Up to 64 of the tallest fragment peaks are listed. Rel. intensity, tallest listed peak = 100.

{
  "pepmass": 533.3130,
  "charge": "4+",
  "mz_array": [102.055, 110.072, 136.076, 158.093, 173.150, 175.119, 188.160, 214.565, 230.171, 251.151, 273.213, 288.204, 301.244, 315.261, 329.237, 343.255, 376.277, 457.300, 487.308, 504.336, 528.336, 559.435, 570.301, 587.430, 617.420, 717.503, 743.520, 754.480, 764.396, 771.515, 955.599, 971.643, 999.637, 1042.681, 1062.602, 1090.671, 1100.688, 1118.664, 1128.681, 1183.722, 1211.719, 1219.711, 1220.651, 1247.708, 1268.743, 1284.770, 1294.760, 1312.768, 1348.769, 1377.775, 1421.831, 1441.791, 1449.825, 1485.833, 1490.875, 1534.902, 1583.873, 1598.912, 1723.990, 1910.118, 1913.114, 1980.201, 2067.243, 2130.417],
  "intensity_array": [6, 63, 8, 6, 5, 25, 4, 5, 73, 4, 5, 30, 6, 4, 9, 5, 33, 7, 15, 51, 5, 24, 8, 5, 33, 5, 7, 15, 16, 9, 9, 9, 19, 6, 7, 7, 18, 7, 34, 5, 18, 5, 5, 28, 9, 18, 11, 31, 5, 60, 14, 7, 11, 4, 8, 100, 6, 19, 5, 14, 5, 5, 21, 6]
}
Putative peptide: [TMT6plex]-LGGANK[TMT6plex]EM[Oxidation]THLQK[TMT6plex]
P(correct): 99%
Mods: a TMT 6/10/11-plex tag on the N-terminus, a TMT 6/10/11-plex tag on K6, oxidation on M8 and a TMT 6/10/11-plex tag on K13 | Chemical formula: C84[13C]12H163N22[15N]3O26S | Calculated mass: 2129.2235 Da | Precursor error: -0.3 ppm | Intensity explained: 45% | Backbone bonds with an ion: 9 of 12 | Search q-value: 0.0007 | Source protein: Structural maintenance of chromosomes protein 1A (SMC1A, Q14683) | Protein positions: 898-910 | Protein's organism: Homo sapiens | Residues the ladder does not order: N5-K6, M8-T9
Matched peaks:
* 376.28 = y1
* 504.34 = y2
* 617.42 = y3
* 754.48 = y4
* 343.26 = b1
* 457.30 = b3
* 528.34 = b4
* 999.64 = b6
* 1128.68 = b7
* 487.31 = y2-NH3
* 1723.99 = y12-CH4SO
* 1211.72 = b8-CH4SO
* 1312.77 = b9-CH4SO
* 1449.83 = b10-CH4SO
* 315.26 = a1
* 971.64 = a6
* 1100.69 = a7
* 102.06 = imm E
* 110.07 = imm H
* 230.17 = cleaved tag

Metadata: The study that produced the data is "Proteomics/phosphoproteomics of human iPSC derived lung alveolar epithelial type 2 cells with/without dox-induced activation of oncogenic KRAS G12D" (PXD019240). Sample from Homo sapiens. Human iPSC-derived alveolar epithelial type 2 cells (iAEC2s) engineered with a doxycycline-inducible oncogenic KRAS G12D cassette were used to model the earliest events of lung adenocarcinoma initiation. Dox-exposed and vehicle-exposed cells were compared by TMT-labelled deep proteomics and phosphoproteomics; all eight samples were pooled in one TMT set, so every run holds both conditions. The sample: strain: iPSC line with NKX2-1 GFP and SFTPC tdTomato reporters; material: iPSC-derived alveolar epithelial type 2 cells; genotype: doxycycline-inducible KRAS G12D in AAVS1; extract: whole proteome; tmt mix: doxycycline vs vehicle. Protease for the digest: trypsin. Acquisition was done on Q Exactive HF-X. The peak lists were processed by MaxQuant, which moves fragments of known charge to their 1+ m/z.